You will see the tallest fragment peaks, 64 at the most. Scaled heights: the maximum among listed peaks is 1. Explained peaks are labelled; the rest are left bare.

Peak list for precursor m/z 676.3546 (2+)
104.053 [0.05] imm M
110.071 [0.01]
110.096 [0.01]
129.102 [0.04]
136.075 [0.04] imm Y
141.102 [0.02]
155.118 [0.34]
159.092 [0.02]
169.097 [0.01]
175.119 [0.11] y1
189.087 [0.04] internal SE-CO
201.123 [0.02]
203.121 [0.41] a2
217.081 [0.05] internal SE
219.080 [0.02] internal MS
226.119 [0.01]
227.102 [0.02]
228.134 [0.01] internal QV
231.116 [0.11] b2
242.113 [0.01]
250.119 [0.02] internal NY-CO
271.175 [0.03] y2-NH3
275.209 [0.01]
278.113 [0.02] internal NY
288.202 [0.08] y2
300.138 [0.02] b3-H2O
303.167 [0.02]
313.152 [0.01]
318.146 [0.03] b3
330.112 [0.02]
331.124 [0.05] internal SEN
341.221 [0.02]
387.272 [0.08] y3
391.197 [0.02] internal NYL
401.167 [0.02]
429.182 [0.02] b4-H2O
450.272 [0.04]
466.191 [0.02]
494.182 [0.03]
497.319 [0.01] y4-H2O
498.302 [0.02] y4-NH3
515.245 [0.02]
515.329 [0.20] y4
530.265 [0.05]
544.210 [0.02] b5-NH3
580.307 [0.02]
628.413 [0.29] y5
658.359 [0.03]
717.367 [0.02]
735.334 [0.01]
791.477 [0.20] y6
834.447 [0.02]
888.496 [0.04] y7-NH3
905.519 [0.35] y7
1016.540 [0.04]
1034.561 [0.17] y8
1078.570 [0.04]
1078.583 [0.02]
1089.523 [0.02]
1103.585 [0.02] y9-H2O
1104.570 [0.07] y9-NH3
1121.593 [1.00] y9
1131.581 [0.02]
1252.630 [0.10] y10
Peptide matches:
1) VMSENYLQVLR (very high, 99%)
Mods: none | Elemental formula: C59H98N16O18S | Theoretical neutral mass: 1350.6966 Da | Mass error: -1.4 ppm | Matched intensity: 78% | Bond coverage: 10 of 10 | Measured neutral mass: 1350.695 Da | Order not fixed by the main ion series: none

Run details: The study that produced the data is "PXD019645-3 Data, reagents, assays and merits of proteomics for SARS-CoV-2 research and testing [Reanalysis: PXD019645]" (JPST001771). The sample: material: cells. The sample was digested using trypsin. Analysis was carried out on Orbitrap Fusion Lumos.